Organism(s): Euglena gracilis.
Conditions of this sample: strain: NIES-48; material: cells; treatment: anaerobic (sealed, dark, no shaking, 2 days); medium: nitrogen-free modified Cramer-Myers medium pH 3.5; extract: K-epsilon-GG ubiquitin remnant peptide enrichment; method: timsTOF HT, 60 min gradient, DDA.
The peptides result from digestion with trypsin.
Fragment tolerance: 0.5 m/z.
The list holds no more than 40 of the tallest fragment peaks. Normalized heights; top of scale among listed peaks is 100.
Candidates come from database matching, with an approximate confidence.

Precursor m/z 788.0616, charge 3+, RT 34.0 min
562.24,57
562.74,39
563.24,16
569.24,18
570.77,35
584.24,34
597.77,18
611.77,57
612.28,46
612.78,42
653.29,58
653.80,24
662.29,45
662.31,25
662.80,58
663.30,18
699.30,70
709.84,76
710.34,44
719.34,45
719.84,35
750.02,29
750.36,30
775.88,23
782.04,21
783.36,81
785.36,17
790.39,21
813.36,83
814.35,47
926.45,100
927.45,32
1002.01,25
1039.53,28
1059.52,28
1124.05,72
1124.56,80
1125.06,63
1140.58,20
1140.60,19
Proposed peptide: M(ox)GPDRPIPDQVTIINPK(gg)DEP (0.98)
Modifications: oxidation on M1 and a diglycine remnant of ubiquitin on K17
Elemental formula: C101H164N28O35S
Calculated monoisotopic mass: 2361.1635 Da
Precursor mass error: -0.2 ppm
Intensity explained: 54%
From protein: 40S ribosomal protein S3 (A0A7L5NVN2)
Location: 200-219
Neutral mass: 2361.163 Da
Order taken from the database: M1-I7, P8-Q10, P16-K17
Assigned peaks:
562.24,57 = b10++
562.74,39 = none
563.24,16 = none
569.24,18 = none
570.77,35 = none
584.24,34 = none
597.77,18 = none
611.77,57 = b11++
612.28,46 = none
612.78,42 = none
653.29,58 = none
653.80,24 = b12-NH3++ or b12-H2O++
662.29,45 = none
662.31,25 = none
662.80,58 = b12++
663.30,18 = none
699.30,70 = y5+
709.84,76 = none
710.34,44 = none
719.34,45 = b13++
719.84,35 = none
750.02,29 = b19+++
750.36,30 = none
775.88,23 = b14++
782.04,21 = none
783.36,81 = b7+
785.36,17 = none
790.39,21 = y13++
813.36,83 = y6+
814.35,47 = y6+ isotope
926.45,100 = y7+
927.45,32 = y7+ isotope
1002.01,25 = b17++
1039.53,28 = y8+
1059.52,28 = b18++
1124.05,72 = none
1124.56,80 = b19++
1125.06,63 = none
1140.58,20 = y9+
1140.60,19 = none